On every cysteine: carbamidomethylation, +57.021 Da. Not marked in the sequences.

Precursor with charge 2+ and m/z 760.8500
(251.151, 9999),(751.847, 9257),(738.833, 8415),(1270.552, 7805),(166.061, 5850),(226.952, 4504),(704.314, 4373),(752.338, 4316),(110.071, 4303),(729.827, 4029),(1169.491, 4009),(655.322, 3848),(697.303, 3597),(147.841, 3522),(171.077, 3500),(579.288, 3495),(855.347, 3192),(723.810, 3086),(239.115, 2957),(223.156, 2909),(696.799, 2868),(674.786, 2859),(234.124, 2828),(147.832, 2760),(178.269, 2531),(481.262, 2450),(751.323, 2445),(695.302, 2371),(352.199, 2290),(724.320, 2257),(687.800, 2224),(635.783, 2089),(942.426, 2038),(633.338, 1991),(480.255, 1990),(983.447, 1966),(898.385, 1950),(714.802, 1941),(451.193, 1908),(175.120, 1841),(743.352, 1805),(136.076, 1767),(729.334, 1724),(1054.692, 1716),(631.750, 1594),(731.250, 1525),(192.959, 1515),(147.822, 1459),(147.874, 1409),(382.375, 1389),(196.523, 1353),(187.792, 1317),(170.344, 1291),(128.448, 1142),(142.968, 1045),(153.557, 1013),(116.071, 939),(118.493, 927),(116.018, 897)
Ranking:
1. IHTGEKPYHCEK, carrying a sodium ion in place of a proton (+21.982 Da) at an undetermined site (confidence 0.90)
Protein's organism: Homo sapiens; Precursor neutral mass: 1519.685 Da
Assigned peaks:
(251.151, 9999) "b2",(751.847, 9257) "prec-H2O 2+",(738.833, 8415) "?",(1270.552, 7805) "y10",(166.061, 5850) "?",(226.952, 4504) "?",(704.314, 4373) "y11 2+",(752.338, 4316) "prec-NH3 2+",(110.071, 4303) "immonium H",(729.827, 4029) "?",(1169.491, 4009) "?",(655.322, 3848) "?",(697.303, 3597) "?",(147.841, 3522) "?",(171.077, 3500) "?",(579.288, 3495) "?",(855.347, 3192) "y6",(723.810, 3086) "?",(239.115, 2957) "?",(223.156, 2909) "a2",(696.799, 2868) "?",(674.786, 2859) "?",(234.124, 2828) "?",(147.832, 2760) "?",(178.269, 2531) "?",(481.262, 2450) "?",(751.323, 2445) "?",(695.302, 2371) "y11-H2O 2+",(352.199, 2290) "b3",(724.320, 2257) "?",(687.800, 2224) "b11 2+",(635.783, 2089) "y10 2+",(942.426, 2038) "?",(633.338, 1991) "?",(480.255, 1990) "?",(983.447, 1966) "y7",(898.385, 1950) "?",(714.802, 1941) "?",(451.193, 1908) "?",(175.120, 1841) "?",(743.352, 1805) "?",(136.076, 1767) "immonium Y",(729.334, 1724) "?",(1054.692, 1716) "?",(631.750, 1594) "?",(731.250, 1525) "?",(192.959, 1515) "?",(147.822, 1459) "?",(147.874, 1409) "?",(382.375, 1389) "?",(196.523, 1353) "?",(187.792, 1317) "?",(170.344, 1291) "?",(128.448, 1142) "?",(142.968, 1045) "?",(153.557, 1013) "?",(116.071, 939) "?",(118.493, 927) "?",(116.018, 897) "?"

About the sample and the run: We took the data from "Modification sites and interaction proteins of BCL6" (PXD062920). Source organism: Homo sapiens. The sample: material: BCL6 immunocomplex gel band; extract: BCL6 immunoprecipitation, in-gel trypsin digest; treatment: bait: BCL6. Proteolysis: trypsin. The peptide ions were fragmented by HCD; the mass spectrometer was Orbitrap Fusion Lumos.